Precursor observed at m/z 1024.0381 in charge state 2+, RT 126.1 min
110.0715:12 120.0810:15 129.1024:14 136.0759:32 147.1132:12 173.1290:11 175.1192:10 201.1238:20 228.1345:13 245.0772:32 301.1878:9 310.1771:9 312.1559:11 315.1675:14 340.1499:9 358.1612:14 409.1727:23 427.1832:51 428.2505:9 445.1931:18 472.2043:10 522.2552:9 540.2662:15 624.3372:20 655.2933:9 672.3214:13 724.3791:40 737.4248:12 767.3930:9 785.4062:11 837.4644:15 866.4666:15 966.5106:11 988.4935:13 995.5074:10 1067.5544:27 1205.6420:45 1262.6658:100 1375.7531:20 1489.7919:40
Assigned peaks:
- 129.1024: y1-H2O
- 136.0759: imm. Y
- 147.1132: y1
- 173.1290: IS-CO internal
- 201.1238: IS internal
- 228.1345: IN internal
- 245.0772: b2
- 310.1771: y2
- 315.1675: SIN internal
- 340.1499: b3-H2O
- 358.1612: b3
- 427.1832: b4-H2O
- 428.2505: ISIN internal
- 445.1931: b4
- 540.2662: b5-H2O
- 624.3372: y5
- 655.2933: b6-NH3
- 672.3214: b6
- 737.4248: y6
- 767.3930: b7-H2O
- 785.4062: b7
- 866.4666: y7
- 995.5074: y8
- 1205.6420: y10
- 1262.6658: y11
- 1375.7531: y12
- 1489.7919: y13
Match: EDISINLGPLEELSNLYK (0.99)
Chemical formula: C91H147N21O32 | Theoretical neutral mass: 2046.0521 Da | Precursor error: +4.7 ppm | Bonds covered: 13 of 17 | Neutral mass: 2046.062 Da

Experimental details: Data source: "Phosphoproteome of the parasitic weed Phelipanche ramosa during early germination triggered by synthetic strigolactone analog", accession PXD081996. Sample conditions: organism: Phelipanche ramosa; material: seeds. Protein cleavage by trypsin. Instrument: Orbitrap Exploris 240, HCD.